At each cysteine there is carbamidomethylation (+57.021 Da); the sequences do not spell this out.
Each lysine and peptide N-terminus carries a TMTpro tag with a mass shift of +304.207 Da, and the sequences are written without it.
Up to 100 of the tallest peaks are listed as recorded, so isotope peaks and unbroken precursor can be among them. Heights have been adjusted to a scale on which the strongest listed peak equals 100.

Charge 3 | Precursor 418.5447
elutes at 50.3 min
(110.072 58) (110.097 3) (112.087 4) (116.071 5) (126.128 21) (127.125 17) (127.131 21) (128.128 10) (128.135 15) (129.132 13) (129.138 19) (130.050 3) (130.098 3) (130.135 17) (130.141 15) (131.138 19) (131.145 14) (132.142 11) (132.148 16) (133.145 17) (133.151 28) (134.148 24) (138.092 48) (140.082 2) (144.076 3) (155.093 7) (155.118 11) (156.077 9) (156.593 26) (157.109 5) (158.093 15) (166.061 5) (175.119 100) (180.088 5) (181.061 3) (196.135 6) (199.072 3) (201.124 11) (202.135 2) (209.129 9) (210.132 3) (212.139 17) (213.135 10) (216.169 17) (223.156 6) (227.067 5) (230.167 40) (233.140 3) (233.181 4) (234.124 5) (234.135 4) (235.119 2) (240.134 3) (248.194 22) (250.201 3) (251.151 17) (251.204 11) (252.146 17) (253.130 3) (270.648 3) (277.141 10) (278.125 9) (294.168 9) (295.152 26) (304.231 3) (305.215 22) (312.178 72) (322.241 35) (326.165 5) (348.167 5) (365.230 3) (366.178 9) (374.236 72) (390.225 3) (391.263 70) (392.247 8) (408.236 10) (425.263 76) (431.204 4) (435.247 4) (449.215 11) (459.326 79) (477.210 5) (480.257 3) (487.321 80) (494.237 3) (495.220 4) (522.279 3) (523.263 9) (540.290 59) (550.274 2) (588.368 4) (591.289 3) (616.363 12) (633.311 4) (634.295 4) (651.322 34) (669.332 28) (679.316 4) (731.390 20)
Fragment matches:
ion	m/z
y1	175.119
b2-98	487.321
y3	425.263
y2	312.178
y4	540.290
imm. H	110.072
y5-18	651.322
y5	669.332
tag reporter	133.151
y2(2+)	156.593
y2-17	295.152
tag reporter	134.148
tag ion	305.215
tag reporter	127.131
tag reporter	126.128
b4-98	731.390
tag reporter	131.138
tag reporter	129.138
tag reporter	130.135
tag reporter	127.125
int(LH)	251.151
tag reporter	133.145
tag reporter	132.148
tag reporter	130.141
tag reporter	128.135
y1-17	158.093
tag reporter	131.145
tag reporter	129.132
b3-98	616.363
tag reporter	132.142
y3(2+)	213.135
tag reporter	128.128
y3-17	408.236
y2-18	294.168
y4-17	523.263
int(DLH)	366.178
int(LH-28)	223.156
y1-18	157.109
y5-18(2+)	326.165
int(EDLH)	495.220
imm. R-17	112.087
y4-18	522.279
y4(2+)	270.648
Suggested sequence: S(+79.97)IEDLHR
Est. probability: 90%
Also possible: S(+79.97)LEDIHR, 10%
Mass alone cannot separate the I and L versions.
Formula: C44[13C]7H86N13[15N]2O19P; Theoretical neutral mass: 1252.6138 Da; Precursor error: -1.2 ppm; Matched intensity: 61%; Cleavages seen: 5 of 6; Measured neutral mass: 1252.612 Da

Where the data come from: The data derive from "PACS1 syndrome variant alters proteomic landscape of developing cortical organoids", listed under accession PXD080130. Taxon: Homo sapiens. Sample details: material: cortical organoids. The protein sample was treated with trypsin for digestion. These are HCD spectra acquired on Orbitrap Fusion Lumos.